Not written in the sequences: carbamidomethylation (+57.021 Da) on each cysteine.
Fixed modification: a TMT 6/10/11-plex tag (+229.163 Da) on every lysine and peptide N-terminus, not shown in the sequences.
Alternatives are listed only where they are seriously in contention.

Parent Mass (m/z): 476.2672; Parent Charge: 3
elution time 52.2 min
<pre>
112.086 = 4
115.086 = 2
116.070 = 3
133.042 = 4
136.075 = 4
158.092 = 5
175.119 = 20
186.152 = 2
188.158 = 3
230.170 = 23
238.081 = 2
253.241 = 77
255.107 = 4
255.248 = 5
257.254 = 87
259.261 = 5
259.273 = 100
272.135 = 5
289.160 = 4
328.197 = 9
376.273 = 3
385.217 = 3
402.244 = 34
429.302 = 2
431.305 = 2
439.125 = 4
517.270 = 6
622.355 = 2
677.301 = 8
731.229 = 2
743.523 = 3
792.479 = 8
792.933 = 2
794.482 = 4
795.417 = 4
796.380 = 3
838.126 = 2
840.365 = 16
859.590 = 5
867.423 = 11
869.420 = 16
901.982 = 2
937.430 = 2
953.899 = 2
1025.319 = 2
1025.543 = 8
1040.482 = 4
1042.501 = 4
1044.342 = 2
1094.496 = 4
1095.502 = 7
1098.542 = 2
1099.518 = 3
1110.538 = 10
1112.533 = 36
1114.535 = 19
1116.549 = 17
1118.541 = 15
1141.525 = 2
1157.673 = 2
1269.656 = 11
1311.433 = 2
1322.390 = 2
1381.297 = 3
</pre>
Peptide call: KYCDLNR [0.99]
Modified residues: only the fixed ones
Calculated monoisotopic mass: 1425.7804 Da
Mass error: -0.5 ppm
Bonds covered: 6 of 6
Taxon: Mytilus galloprovincialis
Order not shown by the fragments: none
Interpreted peaks: y3 (402.244), whole tag (230.170), y1 (175.119), y6 (840.365), b4 (1025.543), y5 (677.301), y4 (517.270), y1-NH3 (158.092), y2-NH3 (272.135), Imm-Y (136.075), Imm-C(cam) (133.042), y2 (289.160), Imm-R-NH3 (112.086), y3-NH3 (385.217)

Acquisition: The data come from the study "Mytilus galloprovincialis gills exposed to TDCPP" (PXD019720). Sample from Mytilus galloprovincialis. Recorded for this sample: run type: fraction series; material: gills; mixed conditions: control, solvent control (acetone) and TDCPP 10 µg/L at 7 and 28 days; extract: high pH reversed-phase peptide fraction; fraction: fraction 5. Proteins were proteolysed with trypsin. The mass spectrometer was LTQ Orbitrap Elite.